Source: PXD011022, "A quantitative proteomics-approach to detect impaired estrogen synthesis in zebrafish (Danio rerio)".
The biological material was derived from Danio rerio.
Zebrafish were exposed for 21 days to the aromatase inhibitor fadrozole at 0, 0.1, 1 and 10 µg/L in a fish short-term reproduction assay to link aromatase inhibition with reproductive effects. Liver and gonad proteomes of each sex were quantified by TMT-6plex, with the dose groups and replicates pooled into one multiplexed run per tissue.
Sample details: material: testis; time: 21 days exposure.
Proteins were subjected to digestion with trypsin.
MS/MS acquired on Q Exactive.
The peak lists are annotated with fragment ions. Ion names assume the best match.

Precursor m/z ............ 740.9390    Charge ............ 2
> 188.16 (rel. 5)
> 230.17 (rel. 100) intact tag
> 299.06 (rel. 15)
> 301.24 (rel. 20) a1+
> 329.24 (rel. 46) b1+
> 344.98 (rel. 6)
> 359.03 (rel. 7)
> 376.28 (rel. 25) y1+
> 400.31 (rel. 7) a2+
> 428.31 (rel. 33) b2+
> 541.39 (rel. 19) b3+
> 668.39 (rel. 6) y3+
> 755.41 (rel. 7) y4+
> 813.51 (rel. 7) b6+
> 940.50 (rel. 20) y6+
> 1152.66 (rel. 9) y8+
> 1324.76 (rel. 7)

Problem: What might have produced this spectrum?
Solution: [+229.1629]-VVIGQSYEK[+229.1629] (99%)

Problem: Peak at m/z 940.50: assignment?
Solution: Assignment for m/z 940.50: y6+, i.e. the last 6 residues (GQSYEK), charge 1+.

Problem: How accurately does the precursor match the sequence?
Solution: Referenced to the computed m/z of 740.9424, the error is -4.6 ppm.

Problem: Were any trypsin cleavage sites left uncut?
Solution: No.